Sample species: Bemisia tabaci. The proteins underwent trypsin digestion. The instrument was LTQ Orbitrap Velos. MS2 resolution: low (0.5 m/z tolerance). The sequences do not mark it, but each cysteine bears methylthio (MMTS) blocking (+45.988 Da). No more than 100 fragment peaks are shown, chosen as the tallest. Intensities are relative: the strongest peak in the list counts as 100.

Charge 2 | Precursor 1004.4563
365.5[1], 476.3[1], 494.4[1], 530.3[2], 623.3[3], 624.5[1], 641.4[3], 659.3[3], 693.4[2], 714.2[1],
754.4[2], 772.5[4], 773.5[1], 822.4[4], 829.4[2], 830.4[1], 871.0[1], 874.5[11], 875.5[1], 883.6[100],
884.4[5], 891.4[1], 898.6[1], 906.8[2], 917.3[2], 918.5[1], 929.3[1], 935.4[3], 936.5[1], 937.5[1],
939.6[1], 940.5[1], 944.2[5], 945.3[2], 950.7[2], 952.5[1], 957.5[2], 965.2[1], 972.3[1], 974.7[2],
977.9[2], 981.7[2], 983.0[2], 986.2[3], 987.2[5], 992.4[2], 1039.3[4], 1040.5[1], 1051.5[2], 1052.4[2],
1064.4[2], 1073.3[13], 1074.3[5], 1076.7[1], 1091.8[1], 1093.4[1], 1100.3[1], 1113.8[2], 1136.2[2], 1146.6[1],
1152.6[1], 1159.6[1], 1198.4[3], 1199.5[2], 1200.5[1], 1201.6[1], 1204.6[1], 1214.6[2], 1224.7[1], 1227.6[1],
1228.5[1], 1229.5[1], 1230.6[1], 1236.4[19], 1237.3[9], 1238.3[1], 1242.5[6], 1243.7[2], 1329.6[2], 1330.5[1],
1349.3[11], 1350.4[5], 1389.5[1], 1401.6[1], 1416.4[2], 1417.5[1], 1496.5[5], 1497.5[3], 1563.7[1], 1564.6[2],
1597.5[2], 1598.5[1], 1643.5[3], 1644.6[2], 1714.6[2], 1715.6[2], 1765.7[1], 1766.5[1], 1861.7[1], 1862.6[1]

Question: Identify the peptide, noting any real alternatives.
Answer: EIPATFLYEDDTCVAFK (confidence 99%)

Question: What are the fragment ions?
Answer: 944.2 [y8], 1073.3 [y9], 1236.4 [y10], 1349.3 [y11], 1496.5 [y12], 883.6 [y15^2], 659.3 [b6], 772.5 [b7], 935.4 [b8], 1064.4 [b9], 1643.5 [b14], 874.5 [y15-H2O^2], 754.4 [b7-H2O], 773.5 [b7 M+1], 936.5 [b8 M+1], 945.3 [y8 M+1], 1074.3 [y9 M+1], 1237.3 [y10 M+1], 1350.4 [y11 M+1], 1497.5 [y12 M+1], 1644.6 [b14 M+1]